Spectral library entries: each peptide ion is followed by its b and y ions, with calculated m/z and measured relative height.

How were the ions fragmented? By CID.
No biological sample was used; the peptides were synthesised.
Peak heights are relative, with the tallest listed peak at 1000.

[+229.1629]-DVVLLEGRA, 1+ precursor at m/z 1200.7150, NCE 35
m/z 345.197 (20) [b(1)]; m/z 444.266 (60) [b(2)]; m/z 543.334 (140) [b(3)]; m/z 545.304 (10) [y(5)]; m/z 656.418 (180) [b(4)]
m/z 658.388 (20) [y(6)]; m/z 757.457 (20) [y(7)]; m/z 769.502 (150) [b(5)]; m/z 856.525 (1000) [y(8)]; m/z 898.545 (230) [b(6)]
m/z 955.566 (50) [b(7)]; m/z 1111.667 (200) [b(8)]

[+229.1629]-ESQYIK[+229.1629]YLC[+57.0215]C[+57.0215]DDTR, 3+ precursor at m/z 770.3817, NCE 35
m/z 276.167 (140) [y(2)]; m/z 359.213 (20) [b(1)]; m/z 391.194 (20) [y(3)]; m/z 574.303 (20) [b(3)]; m/z 604.358 (60) [b(6)(2+)]
m/z 685.890 (60) [b(7)(2+)]; m/z 730.347 (50) [y(9)(2+)]; m/z 737.367 (50) [b(4)]; m/z 742.432 (80) [b(8)(2+)]; m/z 822.447 (30) [b(9)(2+)]
m/z 826.282 (20) [y(6)]; m/z 850.451 (20) [b(5)]; m/z 868.421 (10) [y(11)(2+)]; m/z 902.462 (10) [b(10)(2+)]; m/z 939.366 (20) [y(7)]
m/z 959.976 (170) [b(11)(2+)]; m/z 975.966 (30) [y(13)(2+)]; m/z 1017.489 (1000) [b(12)(2+)]; m/z 1068.013 (30) [b(13)(2+)]; m/z 1102.429 (10) [y(8)]

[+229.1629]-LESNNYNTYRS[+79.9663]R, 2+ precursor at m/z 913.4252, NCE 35
m/z 342.117 (50) [y(2)]; m/z 343.254 (160) [b(1)]; m/z 472.297 (1000) [b(2)]; m/z 498.218 (60) [y(3)]; m/z 520.221 (30) [y(7)(2+)]
m/z 559.329 (180) [b(3)]; m/z 577.243 (20) [y(8)(2+)]; m/z 634.264 (140) [y(9)(2+)]; m/z 661.282 (160) [y(4)]; m/z 673.372 (380) [b(4)]
m/z 677.780 (60) [y(10)(2+)]; m/z 742.870 (640) [b(10)(2+)]; m/z 762.329 (220) [y(5)]; m/z 787.415 (770) [b(5)]; m/z 826.369 (450) [b(11)(2+)]
m/z 876.372 (390) [y(6)]; m/z 950.478 (360) [b(6)]; m/z 1039.436 (120) [y(7)]; m/z 1064.521 (440) [b(7)]; m/z 1153.479 (160) [y(8)]
m/z 1165.569 (260) [b(8)]; m/z 1267.521 (80) [y(9)]; m/z 1328.632 (130) [b(9)]; m/z 1354.554 (490) [y(10)]; m/z 1483.596 (160) [y(11)]
m/z 1484.733 (490) [b(10)]; m/z 1651.731 (120) [b(11)]

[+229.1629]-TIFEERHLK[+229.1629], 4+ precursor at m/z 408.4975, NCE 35
m/z 245.184 (180) [y(2)(2+)]; m/z 261.511 (280) [y(4)(3+)]; m/z 304.526 (880) [y(5)(3+)]; m/z 313.713 (80) [y(3)(2+)]; m/z 331.218 (170) [b(1)]
m/z 347.540 (110) [y(6)(3+)]; m/z 376.276 (470) [y(1)]; m/z 381.543 (150) [b(7)(3+)]; m/z 391.764 (160) [y(4)(2+)]; m/z 396.563 (670) [y(7)(3+)]
m/z 419.238 (70) [b(8)(3+)]; m/z 434.257 (20) [y(8)(3+)]; m/z 444.302 (1000) [b(2)]; m/z 456.285 (810) [y(5)(2+)]; m/z 489.360 (100) [y(2)]
m/z 503.282 (200) [b(6)(2+)]; m/z 520.806 (1000) [y(6)(2+)]; m/z 571.811 (800) [b(7)(2+)]; m/z 591.370 (200) [b(3)]; m/z 594.340 (480) [y(7)(2+)]
m/z 626.419 (20) [y(3)]; m/z 720.413 (210) [b(4)]; m/z 849.456 (60) [b(5)]

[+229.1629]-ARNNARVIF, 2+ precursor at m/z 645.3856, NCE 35
m/z 279.170 (19) [y(2)]; m/z 301.207 (57) [b(1)]; m/z 343.201 (19) [b(4)(2+)]; m/z 378.239 (38) [y(3)]; m/z 378.719 (19) [b(5)(2+)]
m/z 417.235 (19) [y(7)(2+)]; m/z 456.770 (509) [b(6)(2+)]; m/z 457.308 (736) [b(2)]; m/z 495.286 (57) [y(8)(2+)]; m/z 506.304 (472) [b(7)(2+)]
m/z 534.340 (38) [y(4)]; m/z 562.846 (1000) [b(8)(2+)]; m/z 571.351 (151) [b(3)]; m/z 605.377 (132) [y(5)]; m/z 685.394 (57) [b(4)]
m/z 719.420 (94) [y(6)]; m/z 756.431 (57) [b(5)]; m/z 833.463 (151) [y(7)]; m/z 989.564 (19) [y(8)]

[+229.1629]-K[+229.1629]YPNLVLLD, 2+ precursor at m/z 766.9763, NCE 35
m/z 481.297 (60) [b(4)(2+)]; m/z 537.839 (250) [b(5)(2+)]; m/z 587.428 (480) [b(1)]; m/z 643.915 (1000) [b(7)(2+)]; m/z 686.408 (30) [y(6)]
m/z 700.458 (490) [b(8)(2+)]; m/z 750.491 (30) [b(2)]; m/z 1074.671 (20) [b(5)]; m/z 1173.740 (30) [b(6)]

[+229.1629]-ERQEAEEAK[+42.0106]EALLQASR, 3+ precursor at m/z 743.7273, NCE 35
m/z 258.161 (20) [b(2)(2+)]; m/z 262.151 (40) [y(2)]; m/z 287.669 (30) [y(5)(2+)]; m/z 322.190 (40) [b(3)(2+)]; m/z 333.188 (70) [y(3)]
m/z 359.213 (50) [b(1)]; m/z 386.711 (170) [b(4)(2+)]; m/z 422.230 (100) [b(5)(2+)]; m/z 444.251 (70) [y(8)(2+)]; m/z 461.247 (200) [y(4)]
m/z 486.751 (370) [b(6)(2+)]; m/z 515.314 (60) [b(2)]; m/z 529.304 (70) [y(9)(2+)]; m/z 551.272 (590) [b(7)(2+)]; m/z 564.822 (30) [y(10)(2+)]
m/z 574.331 (400) [y(5)]; m/z 586.791 (160) [b(8)(2+)]; m/z 629.344 (30) [y(11)(2+)]; m/z 643.372 (30) [b(3)]; m/z 671.844 (770) [b(9)(2+)]
m/z 687.415 (390) [y(6)]; m/z 693.865 (30) [y(12)(2+)]; m/z 729.383 (170) [y(13)(2+)]; m/z 736.365 (550) [b(10)(2+)]; m/z 758.452 (570) [y(7)]
m/z 772.415 (1000) [b(4)]; m/z 828.426 (580) [b(12)(2+)]; m/z 843.452 (50) [b(5)]; m/z 857.934 (20) [y(15)(2+)]; m/z 884.968 (300) [b(13)(2+)]
m/z 887.495 (480) [y(8)]; m/z 935.984 (90) [y(16)(2+)]; m/z 948.997 (220) [b(14)(2+)]; m/z 972.495 (60) [b(6)]; m/z 984.515 (130) [b(15)(2+)]
m/z 1028.031 (180) [b(16)(2+)]; m/z 1057.600 (180) [y(9)]; m/z 1101.537 (100) [b(7)]; m/z 1128.637 (160) [y(10)]; m/z 1172.574 (140) [b(8)]
m/z 1257.680 (110) [y(11)]; m/z 1342.680 (20) [b(9)]; m/z 1457.759 (20) [y(13)]; m/z 1471.723 (10) [b(10)]

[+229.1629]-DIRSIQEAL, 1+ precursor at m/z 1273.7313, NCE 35
m/z 816.457 (50) [y(7)]; m/z 929.541 (1000) [y(8)]; m/z 1071.600 (50) [b(7)]; m/z 1142.637 (20) [b(8)]

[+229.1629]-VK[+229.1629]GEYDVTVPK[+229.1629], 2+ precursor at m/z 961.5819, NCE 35
m/z 376.276 (90) [y(1)]; m/z 386.760 (10) [y(5)(2+)]; m/z 473.328 (1000) [y(2)]; m/z 572.397 (60) [y(3)]; m/z 575.829 (100) [b(6)(2+)]
m/z 625.363 (30) [b(7)(2+)]; m/z 673.445 (60) [y(4)]; m/z 675.887 (120) [b(8)(2+)]; m/z 686.497 (80) [b(2)]; m/z 725.421 (50) [b(9)(2+)]
m/z 743.518 (20) [b(3)]; m/z 772.513 (300) [y(5)]; m/z 773.948 (90) [b(10)(2+)]; m/z 797.466 (90) [y(10)(2+)]; m/z 872.561 (90) [b(4)]
m/z 887.540 (60) [y(6)]; m/z 1035.624 (40) [b(5)]; m/z 1050.603 (50) [y(7)]; m/z 1150.651 (560) [b(6)]; m/z 1236.667 (60) [y(9)]
m/z 1249.719 (120) [b(7)]; m/z 1350.767 (210) [b(8)]; m/z 1449.835 (520) [b(9)]; m/z 1593.925 (20) [y(10)]

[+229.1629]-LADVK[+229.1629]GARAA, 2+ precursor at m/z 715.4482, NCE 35
m/z 317.193 (20) [y(3)]; m/z 343.254 (110) [b(1)]; m/z 388.230 (30) [y(4)]; m/z 401.758 (10) [y(6)(2+)]; m/z 414.291 (80) [b(2)]
m/z 445.252 (170) [y(5)]; m/z 451.293 (370) [y(7)(2+)]; m/z 493.326 (30) [b(5)(2+)]; m/z 508.806 (40) [y(8)(2+)]; m/z 521.837 (30) [b(6)(2+)]
m/z 529.318 (890) [b(3)]; m/z 544.325 (50) [y(9)(2+)]; m/z 557.355 (70) [b(7)(2+)]; m/z 628.387 (100) [b(4)]; m/z 635.406 (640) [b(8)(2+)]
m/z 670.924 (1000) [b(9)(2+)]; m/z 802.510 (90) [y(6)]; m/z 901.578 (860) [y(7)]; m/z 985.645 (60) [b(5)]; m/z 1016.605 (100) [y(8)]
m/z 1042.666 (40) [b(6)]; m/z 1087.642 (230) [y(9)]; m/z 1113.703 (40) [b(7)]

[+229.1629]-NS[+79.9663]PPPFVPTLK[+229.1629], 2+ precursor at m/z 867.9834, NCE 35
m/z 344.213 (60) [b(1)]; m/z 376.276 (40) [y(1)]; m/z 489.360 (10) [y(2)]; m/z 511.211 (150) [b(2)]; m/z 612.881 (30) [y(9)(2+)]
m/z 687.460 (170) [y(4)]; m/z 696.380 (10) [y(10)(2+)]; m/z 786.529 (30) [y(5)]; m/z 949.438 (10) [b(6)]; m/z 1030.650 (40) [y(7)]
m/z 1048.507 (80) [b(7)]; m/z 1127.703 (30) [y(8)]; m/z 1224.755 (1000) [y(9)]; m/z 1359.691 (10) [b(10)]; m/z 1391.754 (10) [y(10)]

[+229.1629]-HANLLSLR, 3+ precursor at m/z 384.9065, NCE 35
m/z 175.119 (40) [y(1)]; m/z 276.658 (960) [b(3)(2+)]; m/z 288.203 (60) [y(2)]; m/z 301.205 (20) [y(5)(2+)]; m/z 333.200 (980) [b(4)(2+)]
m/z 358.227 (20) [y(6)(2+)]; m/z 367.229 (1000) [b(1)]; m/z 375.235 (800) [y(3)]; m/z 389.742 (60) [b(5)(2+)]; m/z 393.745 (20) [y(7)(2+)]
m/z 433.258 (30) [b(6)(2+)]; m/z 438.266 (90) [b(2)]; m/z 488.319 (600) [y(4)]; m/z 552.309 (170) [b(3)]; m/z 601.403 (160) [y(5)]
m/z 665.393 (110) [b(4)]; m/z 715.446 (30) [y(6)]